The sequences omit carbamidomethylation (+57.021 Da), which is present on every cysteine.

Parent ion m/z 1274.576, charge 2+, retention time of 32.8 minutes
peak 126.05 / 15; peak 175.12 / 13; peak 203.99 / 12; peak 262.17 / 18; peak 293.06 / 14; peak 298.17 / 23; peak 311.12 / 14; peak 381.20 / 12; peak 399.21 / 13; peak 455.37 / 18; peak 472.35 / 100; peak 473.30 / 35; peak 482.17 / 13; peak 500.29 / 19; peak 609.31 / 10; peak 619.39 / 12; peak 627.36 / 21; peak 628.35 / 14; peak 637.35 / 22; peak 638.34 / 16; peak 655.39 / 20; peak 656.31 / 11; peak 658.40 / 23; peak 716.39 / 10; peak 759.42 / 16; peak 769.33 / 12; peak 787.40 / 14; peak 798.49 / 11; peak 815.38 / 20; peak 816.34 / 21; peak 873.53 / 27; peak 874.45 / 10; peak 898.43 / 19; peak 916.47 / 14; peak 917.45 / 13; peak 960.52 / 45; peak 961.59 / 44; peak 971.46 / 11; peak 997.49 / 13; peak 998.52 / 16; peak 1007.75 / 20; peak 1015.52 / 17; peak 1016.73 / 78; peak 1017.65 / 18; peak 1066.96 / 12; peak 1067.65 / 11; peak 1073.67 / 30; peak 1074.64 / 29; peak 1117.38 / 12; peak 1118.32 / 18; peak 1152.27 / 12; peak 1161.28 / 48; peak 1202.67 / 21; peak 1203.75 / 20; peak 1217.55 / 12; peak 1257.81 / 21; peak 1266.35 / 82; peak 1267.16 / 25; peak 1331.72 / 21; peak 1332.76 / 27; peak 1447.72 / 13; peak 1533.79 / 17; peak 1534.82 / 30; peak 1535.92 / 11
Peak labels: y1 = 175.12; y2 = 262.17; y4 = 472.35; y6 = 658.40; y7 = 759.42; y8 = 873.53; y9 = 960.52; y10 = 1073.67; y11 = 1202.67; y12 = 1331.72; y14 = 1533.79; b6 = 655.39; b7 = 815.38; b8 = 916.47; b9 = 1015.52; b11 = 1217.55; b11++ = 609.31; y4-NH3 = 455.37; b3-H2O = 298.17; b4-H2O = 399.21; b5-H2O = 500.29; b6-H2O = 637.35; b8-H2O = 898.43; b9-H2O = 997.49; a6 = 627.36; a7 = 787.40; y4 13C = 473.30; y8 13C = 874.45; y11 13C = 1203.75
Top hit: EVSTTHCTVSDEELSNTGEPISR
Estimated probability: 99%
Runners-up: none in contention
Formula: C102H166N30O44S
Bond coverage: 14 of 22

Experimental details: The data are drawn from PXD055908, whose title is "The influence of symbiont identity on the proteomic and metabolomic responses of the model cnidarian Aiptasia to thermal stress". The sample under study is from Exaiptasia diaphana. The sample: material: host tissue fraction (symbionts removed). Protein cleavage by trypsin. Fragmentation: HCD; instrument: Orbitrap Fusion Lumos. MS2 resolution: low (0.5 m/z tolerance).